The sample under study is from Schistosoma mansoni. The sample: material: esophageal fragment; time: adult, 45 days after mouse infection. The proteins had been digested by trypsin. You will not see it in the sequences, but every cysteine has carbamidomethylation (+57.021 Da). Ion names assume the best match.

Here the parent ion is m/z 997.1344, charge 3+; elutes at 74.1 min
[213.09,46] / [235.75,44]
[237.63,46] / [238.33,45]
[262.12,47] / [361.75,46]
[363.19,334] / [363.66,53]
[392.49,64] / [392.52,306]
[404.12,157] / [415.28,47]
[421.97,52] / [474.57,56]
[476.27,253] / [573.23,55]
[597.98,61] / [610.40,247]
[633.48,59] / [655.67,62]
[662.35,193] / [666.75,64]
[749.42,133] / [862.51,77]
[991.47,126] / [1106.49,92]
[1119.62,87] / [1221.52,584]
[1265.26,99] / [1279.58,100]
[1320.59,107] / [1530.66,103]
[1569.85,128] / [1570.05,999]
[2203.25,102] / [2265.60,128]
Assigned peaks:
363.19 → y3 +SEK
476.27 → y4 +L
662.35 → y5 +W
991.47 → y8 +AEE
1106.49 → y9 +D
1221.52 → y10 +D
1320.59 → y11 +V
749.42 → b6
862.51 → b7 +L
1119.62 → b9 +QE
404.12 → internal CQD
Best candidate: LKEQLHLQEFCQDVDDAEEWLSEK
Confidence: high
Runners-up: none
PTMs: only the fixed ones | Elemental formula: C130H197N33O46S | Precursor error: +0.1 ppm | Organism: Schistosoma mansoni